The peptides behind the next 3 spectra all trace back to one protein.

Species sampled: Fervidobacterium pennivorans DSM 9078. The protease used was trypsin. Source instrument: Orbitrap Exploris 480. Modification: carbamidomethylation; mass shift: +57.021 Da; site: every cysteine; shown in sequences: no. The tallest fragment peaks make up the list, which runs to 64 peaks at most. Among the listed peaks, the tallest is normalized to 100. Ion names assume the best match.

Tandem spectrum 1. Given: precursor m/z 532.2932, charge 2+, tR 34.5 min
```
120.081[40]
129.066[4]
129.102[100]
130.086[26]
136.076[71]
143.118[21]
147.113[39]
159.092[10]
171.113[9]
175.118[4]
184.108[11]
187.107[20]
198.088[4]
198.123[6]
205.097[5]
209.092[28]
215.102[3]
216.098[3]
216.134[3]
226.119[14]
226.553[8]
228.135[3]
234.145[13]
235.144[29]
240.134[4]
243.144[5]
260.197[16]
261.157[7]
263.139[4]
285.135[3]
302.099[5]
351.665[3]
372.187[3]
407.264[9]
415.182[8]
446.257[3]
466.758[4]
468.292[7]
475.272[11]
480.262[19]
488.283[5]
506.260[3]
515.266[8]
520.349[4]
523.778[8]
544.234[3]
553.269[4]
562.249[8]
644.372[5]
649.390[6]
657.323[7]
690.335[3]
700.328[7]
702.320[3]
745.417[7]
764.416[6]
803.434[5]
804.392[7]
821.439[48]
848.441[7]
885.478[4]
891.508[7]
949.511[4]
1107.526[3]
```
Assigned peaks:
147.113: y1
260.197: y2
407.264: y3
520.349: y4
649.390: y5
764.416: y6
821.439: y7
475.272: y8^2
243.144: b2
544.234: b5
657.323: b6
804.392: b7
129.102: y1-18
130.086: y1-17
803.434: y7-18
466.758: y8-17^2
226.119: b2-17
523.778: prec-17^2
302.099: int GDE
415.182: int GDEL
120.081: imm(F)
Putative peptide: NKGDELFLK [0.99]

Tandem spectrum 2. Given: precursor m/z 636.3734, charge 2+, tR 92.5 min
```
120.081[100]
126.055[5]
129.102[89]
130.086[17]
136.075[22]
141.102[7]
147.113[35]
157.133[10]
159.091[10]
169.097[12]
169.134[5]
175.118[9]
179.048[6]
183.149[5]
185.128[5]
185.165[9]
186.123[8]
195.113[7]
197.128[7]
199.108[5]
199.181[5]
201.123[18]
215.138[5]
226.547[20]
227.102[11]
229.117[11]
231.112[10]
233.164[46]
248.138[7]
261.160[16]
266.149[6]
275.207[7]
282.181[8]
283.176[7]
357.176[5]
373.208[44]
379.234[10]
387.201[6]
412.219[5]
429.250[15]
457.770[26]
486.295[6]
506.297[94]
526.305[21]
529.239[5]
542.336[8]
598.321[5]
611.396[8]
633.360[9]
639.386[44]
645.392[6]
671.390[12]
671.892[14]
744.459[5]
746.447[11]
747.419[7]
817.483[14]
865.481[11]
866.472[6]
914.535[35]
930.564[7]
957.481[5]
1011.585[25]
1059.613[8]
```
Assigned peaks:
147.113: y1
373.208: y3
486.295: y4
633.360: y5
746.447: y6
817.483: y7
914.535: y8
457.770: y8^2
1011.585: y9
506.297: y9^2
261.160: b2
526.305: b5
639.386: b6
129.102: y1-18
130.086: y1-17
233.164: a2
141.102: int PA-28
157.133: int AL-28
169.097: int PA
185.128: int AL
195.113: int PP
199.108: int PE-28
227.102: int PE
266.149: int PPA
282.181: int PAL
379.234: int PPAL
429.250: int PALF
542.336: int PALFI
120.081: imm(F)
Putative peptide: LFPPALFIPEK [0.99]

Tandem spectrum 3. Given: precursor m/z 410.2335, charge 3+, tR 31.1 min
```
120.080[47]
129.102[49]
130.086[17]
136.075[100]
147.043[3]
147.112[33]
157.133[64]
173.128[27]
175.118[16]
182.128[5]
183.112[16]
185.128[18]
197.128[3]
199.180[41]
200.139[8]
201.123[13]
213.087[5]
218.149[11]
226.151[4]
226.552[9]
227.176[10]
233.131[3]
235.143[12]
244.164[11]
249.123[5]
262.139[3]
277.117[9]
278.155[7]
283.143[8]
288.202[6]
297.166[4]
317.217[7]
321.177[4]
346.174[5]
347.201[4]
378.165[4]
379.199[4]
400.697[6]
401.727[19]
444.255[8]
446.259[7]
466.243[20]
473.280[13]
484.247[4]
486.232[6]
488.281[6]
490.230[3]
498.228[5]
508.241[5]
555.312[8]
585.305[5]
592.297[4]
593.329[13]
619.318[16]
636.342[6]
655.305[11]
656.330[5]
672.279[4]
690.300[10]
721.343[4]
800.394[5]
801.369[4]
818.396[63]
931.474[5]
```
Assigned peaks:
147.112: y1
321.177: y3
592.297: y5
721.343: y6
818.396: y7
931.474: y8
466.243: y8^2
185.128: b2
129.102: y1-18
130.086: y1-17
801.369: y7-17
400.697: y7-18^2
157.133: a2
498.228: int PERD
Putative peptide: ALILPERDSSK [0.99]

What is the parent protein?
NH(3)-dependent NAD(+) synthetase (nadE, H9UDI8).

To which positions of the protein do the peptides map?
ALILPERDSSK (57-67), LFPPALFIPEK (101-111), NKGDELFLK (134-142).

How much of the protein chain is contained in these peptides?
A total of 31 of 288 residues (11%).